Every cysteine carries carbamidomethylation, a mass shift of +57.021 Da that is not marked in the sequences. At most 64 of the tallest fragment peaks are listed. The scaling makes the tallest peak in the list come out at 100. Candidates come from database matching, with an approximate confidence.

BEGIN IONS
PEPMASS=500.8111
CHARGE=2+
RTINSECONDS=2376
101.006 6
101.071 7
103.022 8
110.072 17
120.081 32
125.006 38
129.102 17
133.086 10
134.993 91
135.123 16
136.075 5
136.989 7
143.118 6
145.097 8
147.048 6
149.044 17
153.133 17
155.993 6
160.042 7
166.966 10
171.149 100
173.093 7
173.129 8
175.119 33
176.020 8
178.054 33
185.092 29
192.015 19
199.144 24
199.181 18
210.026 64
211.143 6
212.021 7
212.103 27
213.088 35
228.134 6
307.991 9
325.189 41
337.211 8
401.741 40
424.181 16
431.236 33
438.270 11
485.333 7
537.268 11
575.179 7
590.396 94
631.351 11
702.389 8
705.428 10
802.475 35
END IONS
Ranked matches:
1. VVPDPNIIK(+6) - 99%
Precursor error: +1.6 ppm
Ion assignments: 135.123 y_1-H2O+; 153.133 y_1+; 171.149 a_2+; 199.144 b_2+; 325.189 int(PNI); 401.741 y_7++; 424.181 int(PDPN); 438.270 int(PNII); 537.268 int(PDPNI); 590.396 y_5+; 705.428 y_6+; 802.475 y_7+

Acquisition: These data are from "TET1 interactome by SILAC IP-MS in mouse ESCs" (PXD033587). The sample derives from Mus musculus. Recorded for this sample: material: embryonic stem cells; silac mix: Tet1 FLAG IP (light) vs empty vector IP (heavy). The proteins had been digested by trypsin. Which instrument and fragmentation? LTQ Orbitrap Velos and HCD.